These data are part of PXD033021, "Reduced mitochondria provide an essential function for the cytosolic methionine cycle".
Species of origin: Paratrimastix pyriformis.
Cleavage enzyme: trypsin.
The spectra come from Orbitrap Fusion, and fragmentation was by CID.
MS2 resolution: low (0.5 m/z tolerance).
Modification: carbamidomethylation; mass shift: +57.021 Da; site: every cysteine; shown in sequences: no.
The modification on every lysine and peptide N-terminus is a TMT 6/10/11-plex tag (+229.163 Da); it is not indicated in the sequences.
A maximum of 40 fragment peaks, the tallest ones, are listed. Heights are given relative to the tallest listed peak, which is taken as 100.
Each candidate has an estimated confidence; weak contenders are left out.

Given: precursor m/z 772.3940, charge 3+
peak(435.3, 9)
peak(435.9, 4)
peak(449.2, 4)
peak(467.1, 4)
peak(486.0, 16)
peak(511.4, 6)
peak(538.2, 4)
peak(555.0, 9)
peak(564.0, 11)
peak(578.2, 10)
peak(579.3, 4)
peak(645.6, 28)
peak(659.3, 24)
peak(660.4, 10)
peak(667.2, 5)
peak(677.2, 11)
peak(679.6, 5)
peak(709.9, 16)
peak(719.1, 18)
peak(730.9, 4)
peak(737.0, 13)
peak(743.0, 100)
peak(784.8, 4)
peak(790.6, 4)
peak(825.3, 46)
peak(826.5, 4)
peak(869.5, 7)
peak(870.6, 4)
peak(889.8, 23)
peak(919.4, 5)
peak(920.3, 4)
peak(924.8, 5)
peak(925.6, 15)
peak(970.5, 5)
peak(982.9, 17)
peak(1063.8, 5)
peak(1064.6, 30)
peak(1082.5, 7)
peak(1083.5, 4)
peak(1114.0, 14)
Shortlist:
#1 FGPQPITSSYEIVEADYVA [strong]
Modifications: only the fixed ones
Elemental formula: C104[13C]4H160N21[15N]O34
Calculated monoisotopic mass: 2314.1572 Da
Precursor error: +1.3 ppm
Backbone bonds with an ion: 9 of 18
Cleavage: one end was not made by the enzyme
Ions assigned:
467.1  y4
538.2  y5
667.2  y6
659.3  b4
869.5  b6
435.3  b6^2+
970.5  b7
486.0  b7^2+
719.1  b11^2+
825.3  b13^2+
889.8  b14^2+
982.9  b16^2+
1114.0  b18^2+
449.2  y4-H2O
564.0  b9-H2O^2+
645.6  b10-H2O^2+
709.9  b11-H2O^2+
660.4  b4 iso1
870.6  b6 iso1